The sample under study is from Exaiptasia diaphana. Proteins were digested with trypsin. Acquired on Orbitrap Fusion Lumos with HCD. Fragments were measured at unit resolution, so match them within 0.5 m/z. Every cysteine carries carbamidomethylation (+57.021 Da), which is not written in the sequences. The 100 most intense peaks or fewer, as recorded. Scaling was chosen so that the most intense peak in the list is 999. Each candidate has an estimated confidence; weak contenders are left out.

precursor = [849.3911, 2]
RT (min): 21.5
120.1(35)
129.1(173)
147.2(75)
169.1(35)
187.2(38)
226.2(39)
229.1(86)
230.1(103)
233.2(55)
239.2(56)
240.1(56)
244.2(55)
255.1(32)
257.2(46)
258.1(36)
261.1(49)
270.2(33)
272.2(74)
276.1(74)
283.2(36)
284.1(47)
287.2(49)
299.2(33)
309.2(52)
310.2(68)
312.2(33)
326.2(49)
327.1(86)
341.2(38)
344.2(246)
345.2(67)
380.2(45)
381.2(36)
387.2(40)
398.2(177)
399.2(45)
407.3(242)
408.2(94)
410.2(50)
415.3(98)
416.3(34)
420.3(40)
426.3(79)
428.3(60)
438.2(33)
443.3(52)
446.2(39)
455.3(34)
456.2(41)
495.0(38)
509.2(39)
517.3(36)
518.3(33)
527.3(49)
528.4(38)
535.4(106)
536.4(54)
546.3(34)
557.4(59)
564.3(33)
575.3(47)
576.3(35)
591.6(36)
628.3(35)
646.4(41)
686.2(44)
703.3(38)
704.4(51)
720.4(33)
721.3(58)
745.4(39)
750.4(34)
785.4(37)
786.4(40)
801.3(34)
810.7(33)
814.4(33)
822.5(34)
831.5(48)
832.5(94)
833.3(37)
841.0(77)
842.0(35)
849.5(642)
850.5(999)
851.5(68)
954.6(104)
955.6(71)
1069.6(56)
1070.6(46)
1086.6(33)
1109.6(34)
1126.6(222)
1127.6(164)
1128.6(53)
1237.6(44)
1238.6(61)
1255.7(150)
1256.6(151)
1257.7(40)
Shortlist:
- GGNDVEGDGSFQKPYK (near certain)
PTMs: none | Mass error: -1.0 ppm | Explained intensity: 32% | Observed mass: 1696.768 Da | Stretches of unproven order: G1-N3, S10-Q12
What each peak is:
120.1: immonium F
129.1: y1-H2O
147.2: y1
229.1: b3
310.2: y2
326.2: b4-H2O
327.1: b4-NH3
344.2: b4
407.3: y3
408.2: y3 13C
415.3: a5
426.3: b5-NH3
443.3: b5
535.4: y4
801.3: b9
954.6: y8
955.6: y8 13C
1069.6: y9
1070.6: y9 13C
1109.6: y10-NH3
1126.6: y10
1127.6: y10 13C
1237.6: y11-H2O
1238.6: y11-NH3
1255.7: y11